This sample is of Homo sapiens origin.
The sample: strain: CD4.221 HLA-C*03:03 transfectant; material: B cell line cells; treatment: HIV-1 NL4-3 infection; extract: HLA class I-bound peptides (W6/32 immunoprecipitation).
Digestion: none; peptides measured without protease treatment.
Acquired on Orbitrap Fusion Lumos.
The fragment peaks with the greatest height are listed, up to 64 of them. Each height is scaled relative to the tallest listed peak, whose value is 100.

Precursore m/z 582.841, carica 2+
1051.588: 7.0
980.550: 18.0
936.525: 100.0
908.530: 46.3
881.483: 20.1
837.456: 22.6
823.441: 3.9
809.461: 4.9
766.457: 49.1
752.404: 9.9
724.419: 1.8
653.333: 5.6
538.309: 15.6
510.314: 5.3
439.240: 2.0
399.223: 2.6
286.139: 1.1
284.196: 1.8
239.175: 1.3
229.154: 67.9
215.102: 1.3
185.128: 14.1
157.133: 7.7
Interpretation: LAVDPNRAVPL, 99%
PTMs: none | Formula: C52H89N15O15 | Calculated mass: 1163.6663 Da | Matched intensity: 93% | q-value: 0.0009 | Protein match: Nucleolar protein 16 (NOP16, Q9Y3C1) | Protein positions: 58-68 | Protein's organism: Homo sapiens | Precursor neutral mass: 1163.667 Da | Order taken from the database: P5-A8, P10-L11
Identified fragments: 157.133 a2, 185.128 b2, 215.102 int VD, 229.154 y2, 284.196 b3, 286.139 int AVD, 399.223 b4, 439.240 int PNRA, 538.309 int PNRAV, 766.457 y7, 809.461 a8, 837.456 b8, 881.483 y8, 908.530 a9, 936.525 b9, 980.550 y9, 1051.588 y10